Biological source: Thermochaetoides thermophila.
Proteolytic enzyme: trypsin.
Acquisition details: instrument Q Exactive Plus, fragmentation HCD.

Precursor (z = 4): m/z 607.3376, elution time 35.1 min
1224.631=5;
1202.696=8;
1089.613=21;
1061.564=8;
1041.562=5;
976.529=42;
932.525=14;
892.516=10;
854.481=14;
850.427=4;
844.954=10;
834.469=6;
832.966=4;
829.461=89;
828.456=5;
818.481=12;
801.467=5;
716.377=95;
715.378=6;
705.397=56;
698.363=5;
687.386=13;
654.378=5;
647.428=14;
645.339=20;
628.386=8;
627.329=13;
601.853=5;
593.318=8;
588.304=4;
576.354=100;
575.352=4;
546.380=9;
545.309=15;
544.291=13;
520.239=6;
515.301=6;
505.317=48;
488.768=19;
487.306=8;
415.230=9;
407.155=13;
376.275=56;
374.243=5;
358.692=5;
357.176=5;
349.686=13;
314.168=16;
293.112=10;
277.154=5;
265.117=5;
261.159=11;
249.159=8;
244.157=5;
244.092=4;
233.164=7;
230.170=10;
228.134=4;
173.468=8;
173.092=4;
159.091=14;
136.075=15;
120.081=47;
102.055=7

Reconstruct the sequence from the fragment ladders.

Neutral mass 2425.321 Da (precursor m/z 607.3376, 4+).

y fragments, read from the C-terminus, starting with one water and one proton (19.018):
y1 376.275: +357.257 = K(+229.16)
y2 505.317: +129.042 = E
y3 576.354: +71.037 = A
y4 705.397: +129.043 = E
y5 818.481: +113.084 = L/I
y6 932.525: +114.044 = N
y7 1061.564: +129.039 = E
y8 1224.631: +163.067 = Y
Gap from the last y ion to MH+: 1201.70 = a gap (residues unknown)

The b ions, taken from the N-terminus, build up from a proton (1.007):
b 544.291: +543.284 = a gap (could be Q + W, after taking off the terminal +229.16, in either order)
b 645.339: +101.048 = T
b 716.377: +71.038 = A
b 829.461: +113.084 = L/I
b 976.529: +147.068 = F
b 1089.613: +113.084 = L/I
b 1202.696: +113.083 = L/I

Combined: <gap 543.284>TALFLLYENLEAEK(+229.16). These steps give only the mass of each gap. Any L could be I.

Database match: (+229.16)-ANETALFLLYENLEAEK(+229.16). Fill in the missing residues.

Gap 543.284 -> (+229.16)-ANE (543.286)
The peptide's calculated mass is 2425.315 Da.

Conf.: very strong, 99%
Fragment matches: 102.055 immonium E; 120.081 immonium F; 136.075 immonium Y; 173.092 int. TA; 228.134 int. NL; 230.170 intact tag; 233.164 int. LF-CO; 244.092 int. NE; 244.157 y2-H2O++; 249.159 int. LY-CO; 261.159 int. LF; 265.117 int. YE-CO; 277.154 int. LY; 293.112 int. YE; 314.168 int. LEA; 357.176 int. ENL; 374.243 int. LFL; 376.275 y1; 407.155 int. YEN; 487.306 y2-H2O; 505.317 y2; 520.239 int. LYEN; 544.291 b3; 576.354 y3; 627.329 b4-H2O; 645.339 b4; 687.386 y4-H2O; 698.363 b5-H2O; 705.397 y4; 716.377 b5; 801.467 a6; 818.481 y5; 829.461 b6; 932.525 y6; 976.529 b7; 1061.564 y7; 1089.613 b8; 1202.696 b9; 1224.631 y8